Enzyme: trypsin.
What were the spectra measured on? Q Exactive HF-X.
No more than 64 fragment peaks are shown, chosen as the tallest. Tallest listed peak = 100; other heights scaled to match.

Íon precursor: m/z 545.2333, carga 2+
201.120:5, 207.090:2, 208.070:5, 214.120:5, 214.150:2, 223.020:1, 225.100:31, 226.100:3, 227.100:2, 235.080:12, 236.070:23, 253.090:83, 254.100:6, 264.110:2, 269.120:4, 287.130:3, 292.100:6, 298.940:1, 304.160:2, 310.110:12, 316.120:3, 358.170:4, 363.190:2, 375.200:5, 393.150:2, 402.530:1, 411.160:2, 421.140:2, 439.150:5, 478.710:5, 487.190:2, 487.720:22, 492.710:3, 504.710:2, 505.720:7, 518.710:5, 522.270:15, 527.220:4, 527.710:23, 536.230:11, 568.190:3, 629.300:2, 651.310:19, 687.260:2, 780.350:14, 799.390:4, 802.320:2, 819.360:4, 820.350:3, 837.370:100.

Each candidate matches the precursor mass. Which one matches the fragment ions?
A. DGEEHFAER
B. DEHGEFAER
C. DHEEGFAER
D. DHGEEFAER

Answer: D, DHGEEFAER. A count of matched b and y ions gives 5 for A, 7 for B, 7 for C and 11 for D.

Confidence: 99%
Assignments: {"y7": 837.370, "b2": 253.090, "a2": 225.100, "y8^2+": 487.720, "y5": 651.310, "y4": 522.270, "y6": 780.350, "b3": 310.110, "b2-H2O": 235.080, "p-H2O^2+": 536.230, "b3-H2O": 292.100, "y3": 375.200, "b4": 439.150, "y8-H2O^2+": 478.710, "y7-H2O": 819.360, "y3-NH3": 358.170, "y2-NH3": 287.130, "y7-NH3": 820.350, "b5": 568.190, "y2": 304.160, "b4-H2O": 421.140, "a4": 411.160}